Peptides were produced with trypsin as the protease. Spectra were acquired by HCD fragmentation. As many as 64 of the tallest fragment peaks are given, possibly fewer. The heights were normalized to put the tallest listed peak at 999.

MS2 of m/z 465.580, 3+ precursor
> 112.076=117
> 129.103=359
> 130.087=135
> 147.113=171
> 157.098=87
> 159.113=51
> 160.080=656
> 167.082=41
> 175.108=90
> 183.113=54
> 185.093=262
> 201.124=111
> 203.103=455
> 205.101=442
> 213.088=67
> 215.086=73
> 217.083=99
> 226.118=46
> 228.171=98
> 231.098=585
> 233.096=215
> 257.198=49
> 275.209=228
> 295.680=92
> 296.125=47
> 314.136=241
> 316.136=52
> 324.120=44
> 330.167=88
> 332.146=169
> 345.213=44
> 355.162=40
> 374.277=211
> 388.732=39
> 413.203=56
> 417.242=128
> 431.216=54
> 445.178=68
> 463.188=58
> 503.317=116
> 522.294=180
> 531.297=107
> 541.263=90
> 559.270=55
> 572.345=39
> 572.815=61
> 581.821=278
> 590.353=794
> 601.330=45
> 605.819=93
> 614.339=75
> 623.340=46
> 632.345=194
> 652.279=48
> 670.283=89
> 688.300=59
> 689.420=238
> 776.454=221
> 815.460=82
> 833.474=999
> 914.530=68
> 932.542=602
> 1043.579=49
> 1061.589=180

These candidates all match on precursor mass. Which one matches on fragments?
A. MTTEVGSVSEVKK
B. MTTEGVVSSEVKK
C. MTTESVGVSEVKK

A, MTTEVGSVSEVKK.

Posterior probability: 0.99
Assignments:
- y1-H2O, 129.103
- y1-NH3, 130.087
- y1, 147.113
- VG internal, 157.098
- TT-CO internal, 175.108
- TT-H2O internal, 185.093
- TT internal, 203.103
- a2, 205.101
- TE-H2O internal, 213.088
- b2-H2O, 215.086
- SE internal, 217.083
- VK internal, 228.171
- TE internal, 231.098
- b2, 233.096
- y2-H2O, 257.198
- y2, 275.209
- y5^2+, 295.680
- TTE-H2O internal, 314.136
- b3-H2O, 316.136
- TEV internal, 330.167
- TTE internal, 332.146
- y6^2+, 345.213
- y3, 374.277
- y7^2+, 388.732
- y8^2+, 417.242
- TTEV internal, 431.216
- b4-H2O, 445.178
- b4, 463.188
- y4, 503.317
- y10-H2O^2+, 522.294
- y10^2+, 531.297
- y5-H2O, 572.345
- y11-H2O^2+, 572.815
- y11^2+, 581.821
- y5, 590.353
- y12-H2O^2+, 623.340
- y12^2+, 632.345
- b7-H2O, 688.300
- y6, 689.420
- y7, 776.454
- y8-H2O, 815.460
- y8, 833.474
- y9-H2O, 914.530
- y9, 932.542
- y10-H2O, 1043.579
- y10, 1061.589